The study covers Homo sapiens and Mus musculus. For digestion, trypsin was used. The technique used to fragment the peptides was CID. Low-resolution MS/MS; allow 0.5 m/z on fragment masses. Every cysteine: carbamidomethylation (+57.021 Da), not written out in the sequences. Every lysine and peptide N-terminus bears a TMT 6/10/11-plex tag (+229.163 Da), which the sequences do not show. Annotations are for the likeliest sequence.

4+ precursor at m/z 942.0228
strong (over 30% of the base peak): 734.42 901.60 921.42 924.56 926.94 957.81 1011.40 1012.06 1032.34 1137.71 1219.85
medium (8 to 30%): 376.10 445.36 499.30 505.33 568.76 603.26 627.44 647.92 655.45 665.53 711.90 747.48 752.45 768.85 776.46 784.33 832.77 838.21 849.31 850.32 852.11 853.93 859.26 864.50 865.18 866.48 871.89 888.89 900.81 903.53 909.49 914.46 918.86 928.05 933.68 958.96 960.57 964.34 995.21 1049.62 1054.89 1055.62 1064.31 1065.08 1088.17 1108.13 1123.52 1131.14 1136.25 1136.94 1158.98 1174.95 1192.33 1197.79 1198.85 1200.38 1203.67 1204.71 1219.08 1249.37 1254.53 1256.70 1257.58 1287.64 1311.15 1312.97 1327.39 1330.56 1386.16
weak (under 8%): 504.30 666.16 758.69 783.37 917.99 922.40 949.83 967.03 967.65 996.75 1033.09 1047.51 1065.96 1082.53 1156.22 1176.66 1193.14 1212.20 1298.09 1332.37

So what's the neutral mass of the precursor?
First m/z − 1.00728, then × 4: 3764.062 Da.

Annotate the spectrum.
y(1) at 376.10, y(2) at 504.30, y(3) at 603.26, y(4) at 734.42, y(5) at 849.31, y(9) 2+ at 665.53, y(12) 2+ at 852.11, y(14) 2+ at 957.81, y(15) 2+ at 1136.25, y(16) 2+ at 1200.38, y(17) 2+ at 1256.70, b(2) at 445.36, b(4) at 655.45, b(5) at 783.37, b(7) at 996.75, b(13) 2+ at 926.94, b(15) 2+ at 1032.34, b(20) 3+ at 901.60, b(23) 3+ at 1011.40, y(7)-NH3 at 1047.51

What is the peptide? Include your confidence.
SQPLQNVSAVLQKPNPLYHQNTDMVQK, 0.99

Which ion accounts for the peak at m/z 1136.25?
m/z 1136.25 = y(15) 2+; the last 15 residues (KPNPLYHQNTDMVQK), charge 2+.